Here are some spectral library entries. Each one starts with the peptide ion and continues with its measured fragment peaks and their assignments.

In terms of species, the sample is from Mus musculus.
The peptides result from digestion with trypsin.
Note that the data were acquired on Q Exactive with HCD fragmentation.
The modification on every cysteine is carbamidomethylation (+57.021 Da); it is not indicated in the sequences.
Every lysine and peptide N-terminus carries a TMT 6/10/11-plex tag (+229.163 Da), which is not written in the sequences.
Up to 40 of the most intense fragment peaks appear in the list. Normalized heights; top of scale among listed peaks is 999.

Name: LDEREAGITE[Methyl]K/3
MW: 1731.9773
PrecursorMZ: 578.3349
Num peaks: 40
102.06 85 immonium E
110.07 98
115.09 62
143.12 62
175.12 99
186.15 76
222.16 63
224.10 197
230.17 893 tag ion
269.12 82
286.15 60 internal-ER
315.26 114 a1
343.25 223 b1
372.22 122 b4++
376.28 477 y1
386.30 76
422.74 82
428.22 79 b5-NH3++
458.28 999 b2
500.77 74 b7++
519.33 272 y2
573.84 139 y8++
587.32 141 b3
604.35 63
620.38 471 y3
629.35 132 y9-H2O++
638.36 619 y9++
688.37 72
688.87 82
726.40 66 b4-NH3
780.93 75
788.43 140
789.44 175
789.94 314
790.49 82 y5
855.44 123 b5-NH3
861.52 83 y6
983.50 133 b7-NH3
1121.60 86
1424.75 70
Assignment confidence: 0.90

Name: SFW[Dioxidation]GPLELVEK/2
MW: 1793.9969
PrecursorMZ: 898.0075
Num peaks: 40
120.08 44 immonium F
173.15 57
176.16 61
183.15 36 internal-PL-CO
186.15 68
188.16 138
211.14 34 internal-PL
230.17 999 tag ion
287.19 35
289.21 129 a1
299.19 36
313.24 21
317.20 256 b1
340.19 45 internal-PLE
376.28 450 y1
436.28 87 a2
464.27 101 b2
481.30 263
487.31 51 y2-H2O
505.32 253 y2
604.39 167 y3
654.35 91 a3
682.34 170 b3
711.37 36 a4
717.47 142 y4
739.36 144 b4
846.51 55 y5
889.50 49
921.50 68 a6
949.50 76 b6
1050.55 22 a7
1056.65 81 y7
1078.54 159 b7
1113.67 57 y8
1191.63 82 b8
1290.69 49 b9
1314.71 90 y9-NH3
1419.74 37 b10
1637.89 70
1639.88 83
Assignment confidence: 0.90